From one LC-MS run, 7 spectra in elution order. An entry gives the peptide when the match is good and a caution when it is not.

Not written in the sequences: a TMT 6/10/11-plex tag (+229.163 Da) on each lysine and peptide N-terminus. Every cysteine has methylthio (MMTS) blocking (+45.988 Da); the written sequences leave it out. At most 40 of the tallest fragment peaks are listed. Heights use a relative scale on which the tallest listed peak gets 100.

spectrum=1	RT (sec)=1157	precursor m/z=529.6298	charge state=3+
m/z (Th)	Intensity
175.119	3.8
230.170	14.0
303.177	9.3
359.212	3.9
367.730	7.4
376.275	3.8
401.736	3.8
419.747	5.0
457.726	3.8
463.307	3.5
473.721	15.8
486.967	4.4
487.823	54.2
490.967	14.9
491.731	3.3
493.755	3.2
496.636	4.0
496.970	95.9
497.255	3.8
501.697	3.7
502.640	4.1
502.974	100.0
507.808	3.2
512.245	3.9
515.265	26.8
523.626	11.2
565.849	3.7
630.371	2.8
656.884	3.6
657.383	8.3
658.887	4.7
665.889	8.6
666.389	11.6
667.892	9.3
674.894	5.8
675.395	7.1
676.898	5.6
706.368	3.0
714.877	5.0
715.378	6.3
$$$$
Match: ESS[Phospho]PGKSK
ID confidence: likely
Lower-ranked matches: ES[Phospho]SPGKSK [unlikely]
The peaks do not settle the modification site.
Peak identities (top candidate): whole tag 230.170 | b1 359.212 | y1 376.275 | y2 463.307 | y5++ 487.823 | precursor-H3PO4+++ 496.970 | b3-H3PO4 515.265 | precursor-H2O+++ 523.626 | y7-H3PO4++ 565.849

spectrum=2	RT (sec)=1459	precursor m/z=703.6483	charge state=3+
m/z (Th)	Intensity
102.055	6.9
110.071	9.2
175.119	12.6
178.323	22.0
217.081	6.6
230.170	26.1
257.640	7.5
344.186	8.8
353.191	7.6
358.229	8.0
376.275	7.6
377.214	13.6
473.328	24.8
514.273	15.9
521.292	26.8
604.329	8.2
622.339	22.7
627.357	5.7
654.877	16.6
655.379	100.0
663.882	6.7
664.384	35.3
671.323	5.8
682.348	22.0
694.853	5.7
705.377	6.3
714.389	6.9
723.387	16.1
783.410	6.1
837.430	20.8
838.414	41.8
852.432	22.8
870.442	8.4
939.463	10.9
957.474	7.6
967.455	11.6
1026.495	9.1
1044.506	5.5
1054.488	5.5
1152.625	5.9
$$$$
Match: AGYTTDESSSS[Phospho]SLHTTR
ID confidence: likely
Lower-ranked matches: AGYTTDESSS[Phospho]SSLHTTR [unlikely]
The peaks do not settle the modification site.
Peak identities (top candidate): immonium E 102.055 | immonium H 110.071 | y1 175.119 | whole tag 230.170 | y4++ 257.640 | b2 358.229 | y3 377.214 | y4 514.273 | b3 521.292 | b4-H2O 604.329 | b4 622.339 | y5 627.357 | b5-H2O 705.377 | y6 714.389 | b5 723.387 | y7-H3PO4 783.410 | b6 838.414 | y8-H3PO4 870.442 | a7 939.463 | y9-H3PO4 957.474 | b7 967.455 | a8 1026.495 | y10-H3PO4 1044.506 | b8 1054.488

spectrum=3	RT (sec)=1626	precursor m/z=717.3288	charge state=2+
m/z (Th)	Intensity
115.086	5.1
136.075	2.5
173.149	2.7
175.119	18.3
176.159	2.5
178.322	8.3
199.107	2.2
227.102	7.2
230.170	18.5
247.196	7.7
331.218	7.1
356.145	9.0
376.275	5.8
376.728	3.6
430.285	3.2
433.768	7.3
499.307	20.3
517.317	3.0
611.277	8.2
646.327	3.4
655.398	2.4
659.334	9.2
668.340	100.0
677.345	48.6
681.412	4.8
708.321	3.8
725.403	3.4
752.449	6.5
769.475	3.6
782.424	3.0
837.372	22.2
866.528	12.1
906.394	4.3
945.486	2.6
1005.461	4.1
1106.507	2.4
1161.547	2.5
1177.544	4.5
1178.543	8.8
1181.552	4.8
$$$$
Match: TVS[Phospho]PEGYSER
ID confidence: confident
Peak identities: immonium Y 136.075 | y1 175.119 | int. PE-CO 199.107 | int. PE 227.102 | whole tag 230.170 | b1 331.218 | b2 430.285 | b3-H3PO4 499.307 | y5 611.277 | precursor-H3PO4++ 668.340 | precursor-H2O++ 708.321 | b5-H3PO4 725.403 | b6-H3PO4 782.424 | y7 837.372 | y8-H3PO4 906.394 | b7-H3PO4 945.486 | y9-H3PO4 1005.461

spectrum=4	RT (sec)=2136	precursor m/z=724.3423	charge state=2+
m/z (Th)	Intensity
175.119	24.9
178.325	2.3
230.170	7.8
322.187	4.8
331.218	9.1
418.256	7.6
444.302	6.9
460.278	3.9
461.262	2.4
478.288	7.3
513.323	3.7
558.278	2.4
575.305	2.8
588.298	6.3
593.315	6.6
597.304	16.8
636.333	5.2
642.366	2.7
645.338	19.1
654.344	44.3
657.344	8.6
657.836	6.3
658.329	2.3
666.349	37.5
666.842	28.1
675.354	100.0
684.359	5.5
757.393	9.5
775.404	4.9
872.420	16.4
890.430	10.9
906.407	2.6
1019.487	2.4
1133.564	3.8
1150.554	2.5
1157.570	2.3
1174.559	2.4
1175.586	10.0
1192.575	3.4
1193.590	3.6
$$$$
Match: TLS[Phospho]EDDFRR
ID confidence: probable
Lower-ranked matches: TLS[Phospho]EDDRFR [unlikely]
Two adjacent residues could be the other way round.
Peak identities (top candidate): y1 175.119 | whole tag 230.170 | b1 331.218 | b2 444.302 | y3-H2O 460.278 | y3-NH3 461.262 | y3 478.288 | b3-H3PO4 513.323 | y4-H2O 575.305 | b8-H3PO4++ 588.298 | y4 593.315 | b4-H3PO4 642.366 | precursor-H3PO4++ 675.354 | b5-H3PO4 757.393 | b6-H3PO4 872.420 | y7-H3PO4 906.407 | b7-H3PO4 1019.487 | b8-H3PO4 1175.586

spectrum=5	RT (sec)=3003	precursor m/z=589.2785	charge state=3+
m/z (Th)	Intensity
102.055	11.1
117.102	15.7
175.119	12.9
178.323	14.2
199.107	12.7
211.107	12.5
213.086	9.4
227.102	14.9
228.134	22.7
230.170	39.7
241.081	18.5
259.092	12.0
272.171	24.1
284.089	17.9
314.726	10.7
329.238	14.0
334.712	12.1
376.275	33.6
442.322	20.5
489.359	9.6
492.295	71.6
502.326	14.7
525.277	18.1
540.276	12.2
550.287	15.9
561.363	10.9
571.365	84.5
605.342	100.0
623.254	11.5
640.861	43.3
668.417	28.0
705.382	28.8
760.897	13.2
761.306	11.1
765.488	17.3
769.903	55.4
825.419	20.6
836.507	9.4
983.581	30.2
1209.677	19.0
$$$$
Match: VIEPPAASCPSS[Phospho]PR
ID confidence: likely
Lower-ranked matches: VIEPPAASCPS[Phospho]SPR [unlikely]
The peaks do not settle the modification site.
Peak identities (top candidate): immonium E 102.055 | y1 175.119 | whole tag 230.170 | y2 272.171 | b1 329.238 | b2 442.322 | y5-H3PO4 525.277 | b3 571.365 | y5 623.254 | b4 668.417 | y7-H3PO4 761.306 | b6 836.507

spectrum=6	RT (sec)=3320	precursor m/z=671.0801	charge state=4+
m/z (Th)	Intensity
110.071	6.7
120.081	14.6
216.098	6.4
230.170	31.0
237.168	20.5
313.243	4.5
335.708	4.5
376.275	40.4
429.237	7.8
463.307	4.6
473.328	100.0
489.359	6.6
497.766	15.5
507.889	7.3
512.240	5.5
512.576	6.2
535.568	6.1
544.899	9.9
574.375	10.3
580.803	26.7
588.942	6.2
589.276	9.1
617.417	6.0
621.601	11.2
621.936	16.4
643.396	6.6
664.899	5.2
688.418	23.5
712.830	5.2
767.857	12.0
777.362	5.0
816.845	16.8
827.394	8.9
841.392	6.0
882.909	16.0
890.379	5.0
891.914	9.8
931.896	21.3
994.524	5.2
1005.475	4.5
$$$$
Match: VEEGGRHPS[Phospho]PCQFTINTPK
ID confidence: confident
Peak identities: immonium H 110.071 | immonium F 120.081 | int. NT 216.098 | whole tag 230.170 | y2++ 237.168 | y4-H2O++ 335.708 | y1 376.275 | b6++ 429.237 | y2 473.328 | b7++ 497.766 | b12+++ 544.899 | y3 574.375 | b9-H3PO4++ 580.803 | y4 688.418 | b12-H3PO4++ 767.857 | b12++ 816.845 | b13-H3PO4++ 841.392 | b13++ 890.379 | b14-H3PO4++ 891.914 | b14-H2O++ 931.896 | b7 994.524 | b16-H3PO4++ 1005.475

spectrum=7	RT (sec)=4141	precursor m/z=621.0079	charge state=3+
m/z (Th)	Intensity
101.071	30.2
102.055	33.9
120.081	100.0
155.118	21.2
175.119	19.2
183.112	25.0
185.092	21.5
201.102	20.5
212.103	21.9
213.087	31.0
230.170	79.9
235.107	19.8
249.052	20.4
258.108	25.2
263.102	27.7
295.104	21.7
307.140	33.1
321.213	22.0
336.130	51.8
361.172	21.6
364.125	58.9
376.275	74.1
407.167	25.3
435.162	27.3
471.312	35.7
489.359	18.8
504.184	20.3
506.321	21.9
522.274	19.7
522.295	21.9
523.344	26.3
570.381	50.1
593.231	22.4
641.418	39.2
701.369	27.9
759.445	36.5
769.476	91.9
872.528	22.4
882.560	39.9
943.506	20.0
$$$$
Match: IQVAQLLSTTESPASS
ID confidence: probable
Peak identities: immonium Q 101.071 | immonium E 102.055 | whole tag 230.170 | y4 361.172 | b2 471.312 | b3 570.381 | b4 641.418 | b5 769.476 | b6 882.560

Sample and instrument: The sample was prepared from Mus musculus. Enzyme used for proteolysis: trypsin. Measured on Orbitrap Fusion Lumos.